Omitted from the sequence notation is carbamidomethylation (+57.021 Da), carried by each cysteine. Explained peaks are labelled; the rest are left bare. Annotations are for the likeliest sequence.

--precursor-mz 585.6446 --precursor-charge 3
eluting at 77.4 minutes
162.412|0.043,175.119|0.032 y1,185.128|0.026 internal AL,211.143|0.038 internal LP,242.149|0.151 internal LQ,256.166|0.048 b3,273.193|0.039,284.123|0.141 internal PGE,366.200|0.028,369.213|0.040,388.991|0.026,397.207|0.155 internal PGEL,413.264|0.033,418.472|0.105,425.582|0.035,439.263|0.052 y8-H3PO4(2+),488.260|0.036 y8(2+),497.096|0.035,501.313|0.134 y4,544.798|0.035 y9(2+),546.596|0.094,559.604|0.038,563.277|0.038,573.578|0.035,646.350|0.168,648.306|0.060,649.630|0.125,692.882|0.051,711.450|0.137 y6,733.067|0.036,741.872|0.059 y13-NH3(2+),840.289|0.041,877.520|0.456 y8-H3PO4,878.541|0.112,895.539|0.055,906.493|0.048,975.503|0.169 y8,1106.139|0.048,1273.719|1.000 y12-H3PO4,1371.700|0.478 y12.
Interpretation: AALQPGELPS[Phospho]PLPTKR [90%]
Chemical formula: C75H128N21O25P
Mass error: -0.5 ppm
Matched intensity: 70%
Protein match: Cold shock domain-containing protein C2-like (LOC113067815, A0A6P6MJ77)

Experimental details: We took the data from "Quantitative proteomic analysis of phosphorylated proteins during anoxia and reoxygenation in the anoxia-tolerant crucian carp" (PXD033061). The sample is from Carassius carassius. Recorded for this sample: material: brain; extract: phosphopeptides (TiO2 enrichment). The protease used was trypsin. Acquisition was done on Q Exactive.